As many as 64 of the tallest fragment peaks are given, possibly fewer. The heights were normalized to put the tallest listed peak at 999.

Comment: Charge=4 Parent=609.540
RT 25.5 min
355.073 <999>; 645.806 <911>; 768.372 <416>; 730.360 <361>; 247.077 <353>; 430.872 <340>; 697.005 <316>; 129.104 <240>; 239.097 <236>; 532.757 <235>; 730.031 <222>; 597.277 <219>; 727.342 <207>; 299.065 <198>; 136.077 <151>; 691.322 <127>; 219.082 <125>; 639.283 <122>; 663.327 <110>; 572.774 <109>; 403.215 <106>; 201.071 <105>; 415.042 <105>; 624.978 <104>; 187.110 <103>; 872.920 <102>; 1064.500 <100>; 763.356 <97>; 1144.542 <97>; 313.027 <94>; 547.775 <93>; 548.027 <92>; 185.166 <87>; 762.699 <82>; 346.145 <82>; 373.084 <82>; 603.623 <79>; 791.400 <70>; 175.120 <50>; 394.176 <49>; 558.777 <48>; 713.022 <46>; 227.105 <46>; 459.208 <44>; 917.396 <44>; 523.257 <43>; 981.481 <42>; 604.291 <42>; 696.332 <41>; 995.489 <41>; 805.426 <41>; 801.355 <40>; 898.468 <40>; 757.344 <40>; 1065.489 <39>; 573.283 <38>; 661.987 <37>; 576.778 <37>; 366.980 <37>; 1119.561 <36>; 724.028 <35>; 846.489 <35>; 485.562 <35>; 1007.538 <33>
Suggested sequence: MDVTDKYKYPEGSDQERQVF
Conf.: very likely, 90%
Calculated monoisotopic mass: 2434.1111 Da | Matched intensity: 16% | Cleavages seen: 5 of 19 | Precursor neutral mass: 2434.131 Da | Residues the ladder does not order: T4-K8, P10-F20
Explained peaks: 523.257 y17^4+, 730.360 y18^3+, 576.778 y19^4+, 247.077 b2, 346.145 b3, 981.481 b8, 1144.542 b9, 572.774 b9^2+, 219.082 a2, 136.077 imm Y

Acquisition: The sample material stems from Homo sapiens. MS2 fragmentation method: HCD.